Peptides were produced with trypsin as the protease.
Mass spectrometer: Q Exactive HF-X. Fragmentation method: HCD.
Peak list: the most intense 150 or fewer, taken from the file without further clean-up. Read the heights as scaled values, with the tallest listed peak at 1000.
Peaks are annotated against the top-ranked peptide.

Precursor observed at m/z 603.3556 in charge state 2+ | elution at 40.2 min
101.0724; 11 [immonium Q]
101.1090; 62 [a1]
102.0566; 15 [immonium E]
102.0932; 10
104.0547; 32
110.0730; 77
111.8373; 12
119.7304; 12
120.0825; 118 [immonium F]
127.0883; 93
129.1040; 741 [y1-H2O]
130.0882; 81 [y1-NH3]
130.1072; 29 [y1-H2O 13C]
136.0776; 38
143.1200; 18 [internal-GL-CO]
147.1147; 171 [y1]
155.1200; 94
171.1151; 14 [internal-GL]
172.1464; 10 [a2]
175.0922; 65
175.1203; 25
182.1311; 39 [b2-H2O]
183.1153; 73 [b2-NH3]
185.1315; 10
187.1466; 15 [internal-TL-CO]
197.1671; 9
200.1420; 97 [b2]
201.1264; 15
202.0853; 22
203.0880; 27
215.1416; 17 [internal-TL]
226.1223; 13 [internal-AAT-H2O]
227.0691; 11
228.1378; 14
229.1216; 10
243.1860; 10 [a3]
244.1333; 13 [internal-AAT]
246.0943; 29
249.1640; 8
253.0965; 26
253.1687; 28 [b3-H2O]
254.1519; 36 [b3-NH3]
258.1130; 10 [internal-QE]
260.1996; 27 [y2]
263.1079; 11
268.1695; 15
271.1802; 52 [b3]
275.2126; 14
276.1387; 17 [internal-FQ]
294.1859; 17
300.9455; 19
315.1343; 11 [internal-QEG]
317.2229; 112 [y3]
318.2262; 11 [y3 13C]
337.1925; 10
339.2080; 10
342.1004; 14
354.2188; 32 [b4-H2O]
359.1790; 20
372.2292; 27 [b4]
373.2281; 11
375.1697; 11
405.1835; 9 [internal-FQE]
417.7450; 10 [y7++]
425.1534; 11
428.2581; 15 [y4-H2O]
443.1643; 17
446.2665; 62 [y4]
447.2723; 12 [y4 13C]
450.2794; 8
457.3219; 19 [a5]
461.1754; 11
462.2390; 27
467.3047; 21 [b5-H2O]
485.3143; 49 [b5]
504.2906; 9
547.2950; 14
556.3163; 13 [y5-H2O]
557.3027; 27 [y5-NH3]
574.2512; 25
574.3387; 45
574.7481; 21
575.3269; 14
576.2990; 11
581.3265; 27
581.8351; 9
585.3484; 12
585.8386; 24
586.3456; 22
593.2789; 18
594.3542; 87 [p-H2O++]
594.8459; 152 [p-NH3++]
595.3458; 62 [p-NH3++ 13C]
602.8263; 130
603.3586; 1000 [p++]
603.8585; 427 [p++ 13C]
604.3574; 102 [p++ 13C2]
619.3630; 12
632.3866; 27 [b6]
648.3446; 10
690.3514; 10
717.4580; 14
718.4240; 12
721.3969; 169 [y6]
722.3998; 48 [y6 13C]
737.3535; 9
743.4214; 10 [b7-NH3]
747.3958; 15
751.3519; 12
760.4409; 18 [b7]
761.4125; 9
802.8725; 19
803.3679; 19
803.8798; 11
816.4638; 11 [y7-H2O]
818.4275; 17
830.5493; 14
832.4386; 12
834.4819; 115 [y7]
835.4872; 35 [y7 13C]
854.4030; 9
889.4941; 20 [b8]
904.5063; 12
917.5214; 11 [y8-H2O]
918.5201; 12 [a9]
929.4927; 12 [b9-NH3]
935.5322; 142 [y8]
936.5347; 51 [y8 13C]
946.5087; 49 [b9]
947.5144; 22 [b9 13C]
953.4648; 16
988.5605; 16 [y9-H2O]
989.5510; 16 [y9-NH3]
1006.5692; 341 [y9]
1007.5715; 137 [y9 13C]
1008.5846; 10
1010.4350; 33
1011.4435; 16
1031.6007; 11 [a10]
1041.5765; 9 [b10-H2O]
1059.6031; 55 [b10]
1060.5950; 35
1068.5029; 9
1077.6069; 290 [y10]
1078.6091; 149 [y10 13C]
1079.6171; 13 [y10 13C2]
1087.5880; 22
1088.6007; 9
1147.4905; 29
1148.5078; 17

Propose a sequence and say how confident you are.
KAATLFQEGLK
Match probability: 99%
Not ruled out: none
Apparently also in the isolation window: AMMNIVHGSDSAMSAER (3+), giving y1 175.12, b2 203.09, y4 462.24, y5 593.28, y7 751.35, y10 1010.44, y11 1147.49